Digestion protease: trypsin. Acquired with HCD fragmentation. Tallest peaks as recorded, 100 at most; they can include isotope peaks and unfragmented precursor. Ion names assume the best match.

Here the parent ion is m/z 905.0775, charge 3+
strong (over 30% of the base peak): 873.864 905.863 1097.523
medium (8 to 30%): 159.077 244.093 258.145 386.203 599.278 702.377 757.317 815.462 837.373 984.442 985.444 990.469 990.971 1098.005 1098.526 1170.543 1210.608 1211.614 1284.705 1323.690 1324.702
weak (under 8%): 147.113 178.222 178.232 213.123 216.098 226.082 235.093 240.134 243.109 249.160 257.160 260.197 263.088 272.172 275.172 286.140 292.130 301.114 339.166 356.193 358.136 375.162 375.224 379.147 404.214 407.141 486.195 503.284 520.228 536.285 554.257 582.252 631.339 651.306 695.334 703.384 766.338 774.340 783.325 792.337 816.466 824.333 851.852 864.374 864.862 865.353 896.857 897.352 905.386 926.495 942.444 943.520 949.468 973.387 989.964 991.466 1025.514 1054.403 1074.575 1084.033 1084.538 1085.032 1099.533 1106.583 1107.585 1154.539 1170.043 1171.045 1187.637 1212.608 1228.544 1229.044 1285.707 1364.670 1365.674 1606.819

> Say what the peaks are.
mz,ion
147.113,y1
275.172,y2
404.214,y3
503.284,y4
631.339,y5
702.377,y6
815.462,y7
943.520,y8
1106.583,y9
1364.670,y11
1606.819,y13
949.468,y15++
1228.544,y19++
159.077,b2
258.145,b3
407.141,b4
520.228,b5
257.160,y2-H2O
386.203,y3-H2O
926.495,y8-NH3
240.134,b3-H2O
379.147,a4
703.384,y6 isotope
816.466,y7 isotope
1107.585,y9 isotope
1229.044,y19++ isotope
1365.674,y11 isotope

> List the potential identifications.
TGVC[Methylthio]IC[Methylthio]FYQNKEEYQLAQVEQK
ID confidence: 99%
Not ruled out: -
Looks chimeric with: NENQLIIFADDTYPR (2+), giving b2 244.093, y2 272.172, b3 358.136, b4 486.195, y4 536.285, b5 599.278, y5 651.306, y6 766.338, y7 837.373, y8 984.442, y9 1097.523, y10 1210.608, y11 1323.690